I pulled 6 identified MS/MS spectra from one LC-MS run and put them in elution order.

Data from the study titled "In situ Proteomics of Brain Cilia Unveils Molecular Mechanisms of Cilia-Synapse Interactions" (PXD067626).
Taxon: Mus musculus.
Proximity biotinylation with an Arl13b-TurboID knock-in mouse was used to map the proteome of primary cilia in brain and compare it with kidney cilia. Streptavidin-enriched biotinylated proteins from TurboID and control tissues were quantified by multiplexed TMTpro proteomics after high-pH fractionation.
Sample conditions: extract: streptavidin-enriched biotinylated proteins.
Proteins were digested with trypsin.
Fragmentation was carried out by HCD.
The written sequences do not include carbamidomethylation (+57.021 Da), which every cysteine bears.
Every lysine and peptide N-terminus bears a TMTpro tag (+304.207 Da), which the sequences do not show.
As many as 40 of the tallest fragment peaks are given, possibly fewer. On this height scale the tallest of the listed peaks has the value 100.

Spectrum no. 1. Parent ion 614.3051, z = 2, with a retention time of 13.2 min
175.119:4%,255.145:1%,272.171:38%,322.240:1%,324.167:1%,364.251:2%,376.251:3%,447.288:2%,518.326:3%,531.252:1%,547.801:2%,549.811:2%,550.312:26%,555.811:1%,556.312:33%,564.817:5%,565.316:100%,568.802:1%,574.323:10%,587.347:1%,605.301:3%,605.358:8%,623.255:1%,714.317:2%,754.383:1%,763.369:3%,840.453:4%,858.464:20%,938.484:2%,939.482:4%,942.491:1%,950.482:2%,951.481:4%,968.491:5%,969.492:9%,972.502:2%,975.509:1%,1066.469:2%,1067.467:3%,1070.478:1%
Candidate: AAASPSS[+79.9663]PR - fairly confident, 95%
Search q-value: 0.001 | Protein match: Kinase non-catalytic C-lobe domain-containing protein 1 (Kndc1, Q0KK55) | Observed mass: 1226.596 Da
Labelled peaks:
ion	m/z
y1	175.119
y2-NH3	255.145
y2	272.171
b1	376.251
b2	447.288
b3	518.326
precursor-H3PO4++	565.316
b4-H2O	587.347
precursor-H2O++	605.301
b4	605.358
y5	623.255
y8-H3PO4	754.383
b7-H3PO4	858.464

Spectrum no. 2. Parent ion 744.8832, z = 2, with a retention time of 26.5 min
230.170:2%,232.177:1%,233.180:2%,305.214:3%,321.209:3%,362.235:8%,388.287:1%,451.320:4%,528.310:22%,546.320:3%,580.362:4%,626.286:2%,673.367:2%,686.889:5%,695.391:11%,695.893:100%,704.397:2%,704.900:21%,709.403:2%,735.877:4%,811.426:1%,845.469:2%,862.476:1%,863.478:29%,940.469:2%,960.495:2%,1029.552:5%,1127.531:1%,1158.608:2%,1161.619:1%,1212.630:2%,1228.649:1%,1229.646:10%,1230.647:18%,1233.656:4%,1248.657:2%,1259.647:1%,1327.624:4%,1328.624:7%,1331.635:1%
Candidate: GPS[+79.9663]PGEEK - confident, 99%
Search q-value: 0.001 | Protein match: Brefeldin A-inhibited guanine nucleotide-exchange protein 3 (Arfgef3, Q3UGY8) | Observed mass: 1487.752 Da
Labelled peaks:
ion	m/z
intact tag	305.214
b1	362.235
y1	451.320
b3-H3PO4	528.310
y2	580.362
b3	626.286
precursor-H3PO4++	695.893
y3	709.403
precursor-H2O++	735.877
b6-H3PO4	811.426
y5-H2O	845.469
y5	863.478
b7-H3PO4	940.469
y7-H3PO4	1029.552
y7	1127.531

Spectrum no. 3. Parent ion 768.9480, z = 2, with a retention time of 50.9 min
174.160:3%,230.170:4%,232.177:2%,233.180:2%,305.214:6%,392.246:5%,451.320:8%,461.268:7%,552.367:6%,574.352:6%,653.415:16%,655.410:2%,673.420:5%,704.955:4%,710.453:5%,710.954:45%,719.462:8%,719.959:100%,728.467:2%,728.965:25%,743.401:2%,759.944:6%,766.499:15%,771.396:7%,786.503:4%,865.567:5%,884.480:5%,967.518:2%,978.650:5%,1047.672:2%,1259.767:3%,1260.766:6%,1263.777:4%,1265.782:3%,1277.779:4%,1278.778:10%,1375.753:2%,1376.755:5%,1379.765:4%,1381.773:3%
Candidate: SS[+79.9663]LVITTK - confident, 98%
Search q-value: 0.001 | Observed mass: 1535.881 Da
Labelled peaks:
ion	m/z
intact tag	305.214
b1	392.246
y1	451.320
b2-H3PO4	461.268
y2	552.367
b3-H3PO4	574.352
y3	653.415
b4-H3PO4	673.420
precursor-H3PO4++	719.959
a4	743.401
precursor-H2O++	759.944
y4	766.499
b4	771.396
b5-H3PO4	786.503
y5	865.567
b5	884.480
b6-H2O	967.518
y6	978.650
y7-H3PO4	1047.672

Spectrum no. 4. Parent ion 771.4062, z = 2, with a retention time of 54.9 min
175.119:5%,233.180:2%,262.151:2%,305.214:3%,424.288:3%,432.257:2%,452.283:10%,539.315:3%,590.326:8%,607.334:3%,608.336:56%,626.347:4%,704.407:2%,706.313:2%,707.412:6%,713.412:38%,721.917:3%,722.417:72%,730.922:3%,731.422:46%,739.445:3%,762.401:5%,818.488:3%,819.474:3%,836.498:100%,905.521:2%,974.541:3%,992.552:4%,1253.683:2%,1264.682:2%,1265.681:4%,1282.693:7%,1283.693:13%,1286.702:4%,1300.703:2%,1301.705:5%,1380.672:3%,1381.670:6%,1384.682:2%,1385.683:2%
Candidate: FSS[+79.9663]PPPLAVSR - confident, 99%
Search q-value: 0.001 | Protein match: Ras-specific guanine nucleotide-releasing factor 2 (Rasgrf2, P70392) | Observed mass: 1540.798 Da
Labelled peaks:
ion	m/z
y1	175.119
y2	262.151
intact tag	305.214
a1	424.288
y4	432.257
b1	452.283
b2	539.315
b3-H3PO4	608.336
b3	706.313
precursor-H3PO4++	722.417
y7	739.445
precursor-H2O++	762.401
y8-H2O	818.488
y8-NH3	819.474
y8	836.498
y9-H3PO4	905.521
y10-H3PO4	992.552

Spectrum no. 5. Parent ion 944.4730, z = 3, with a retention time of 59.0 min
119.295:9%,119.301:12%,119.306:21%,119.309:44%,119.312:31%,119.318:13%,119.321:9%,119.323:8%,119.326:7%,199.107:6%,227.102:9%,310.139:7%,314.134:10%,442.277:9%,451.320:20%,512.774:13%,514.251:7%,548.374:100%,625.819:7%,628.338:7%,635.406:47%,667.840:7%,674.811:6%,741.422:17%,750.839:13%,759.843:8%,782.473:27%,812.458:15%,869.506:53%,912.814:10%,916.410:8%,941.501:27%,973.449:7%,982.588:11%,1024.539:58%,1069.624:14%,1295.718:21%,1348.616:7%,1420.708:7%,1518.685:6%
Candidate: HEGLAET[+79.9663]PETSPESLSFSPK - confident, 99%
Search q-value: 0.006 | Protein match: Ankyrin-2 (Ank2, Q8C8R3) | Observed mass: 2830.397 Da
Labelled peaks:
ion	m/z
internal-PE-CO	199.107
internal-PE	227.102
internal-SPE	314.134
b1	442.277
y1	451.320
b7-H3PO4++	512.774
internal-PESLS	514.251
y2	548.374
b9-H3PO4++	625.819
b3	628.338
y3	635.406
b9++	674.811
b4	741.422
b11-H2O++	759.843
y4	782.473
b5	812.458
y5	869.506
b14-H2O++	916.410
b6	941.501
y6	982.588
b7-H3PO4	1024.539
y7	1069.624
y9	1295.718
b9	1348.616
b11-H2O	1518.685

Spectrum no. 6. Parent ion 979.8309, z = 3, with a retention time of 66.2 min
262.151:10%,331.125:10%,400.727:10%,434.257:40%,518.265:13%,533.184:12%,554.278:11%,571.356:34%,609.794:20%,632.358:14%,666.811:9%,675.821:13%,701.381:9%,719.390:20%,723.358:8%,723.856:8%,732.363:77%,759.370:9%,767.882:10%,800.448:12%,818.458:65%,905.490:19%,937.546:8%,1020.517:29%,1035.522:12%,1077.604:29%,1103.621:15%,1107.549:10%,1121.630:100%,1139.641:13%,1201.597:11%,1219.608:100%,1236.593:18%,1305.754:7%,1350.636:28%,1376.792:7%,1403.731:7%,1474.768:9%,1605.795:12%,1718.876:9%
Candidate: EPTSVSDSENIAAIPSPVTS[+79.9663]PVLSR - fairly confident, 90%; else EPTSVSDSENIAAIPSPVT[+79.9663]SPVLSR - doubtful, 5%
Too few site-determining ions to place the modification firmly.
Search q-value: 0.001 | Protein match: Phospholipase DDHD1 (Ddhd1, Q80YA3) | Observed mass: 2936.471 Da
Labelled peaks for the first candidate:
ion	m/z
y2	262.151
internal-SEN	331.125
b1	434.257
y9++	518.265
y5	571.356
b3	632.358
b4-H2O	701.381
b4	719.390
b5-H2O	800.448
b5	818.458
b6	905.490
y9-H3PO4	937.546
b7	1020.517
y9	1035.522
b8	1107.549
y11-H3PO4	1121.630
y11-H2O	1201.597
y11	1219.608
b9	1236.593
y13-H3PO4	1305.754
b10	1350.636
y14-H3PO4	1376.792
y13	1403.731
y14	1474.768
b13	1605.795
b14	1718.876